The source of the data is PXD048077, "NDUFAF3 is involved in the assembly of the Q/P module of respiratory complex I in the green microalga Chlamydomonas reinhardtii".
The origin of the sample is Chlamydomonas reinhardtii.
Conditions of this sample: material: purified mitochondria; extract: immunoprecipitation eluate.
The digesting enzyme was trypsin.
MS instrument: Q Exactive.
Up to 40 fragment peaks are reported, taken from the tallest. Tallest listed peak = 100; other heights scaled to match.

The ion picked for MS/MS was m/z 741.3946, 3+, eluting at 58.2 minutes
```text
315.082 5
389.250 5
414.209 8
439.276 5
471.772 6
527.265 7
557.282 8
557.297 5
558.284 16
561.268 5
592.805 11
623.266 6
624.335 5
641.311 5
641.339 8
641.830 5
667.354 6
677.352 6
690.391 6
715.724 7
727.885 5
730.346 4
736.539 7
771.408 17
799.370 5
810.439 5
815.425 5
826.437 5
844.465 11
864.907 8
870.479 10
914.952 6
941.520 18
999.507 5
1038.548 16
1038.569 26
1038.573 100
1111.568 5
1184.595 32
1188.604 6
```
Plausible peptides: {"SVKDMPIVQDAPPPGGFPTIR": 0.90}
Modified residues: none | Calculated mass: 2221.1565 Da | Error: +2.4 ppm | Cleavages seen: 9 of 20 | Species: Chlamydomonas reinhardtii | Neutral mass: 2221.162 Da | Order not shown by the fragments: S1-M5, P6-I7, Q9-D10, P14-G15, G16-P18, T19-R21
Matched peaks: y10 1038.57, b11 1184.60, y9 941.52, b7 771.41, y8 844.47, b11 2+ 592.81, b8 870.48, b12 2+ 641.34, b10 2+ 557.28, y6 690.39, internal PIVQDA 624.34, y3 389.25, b5 561.27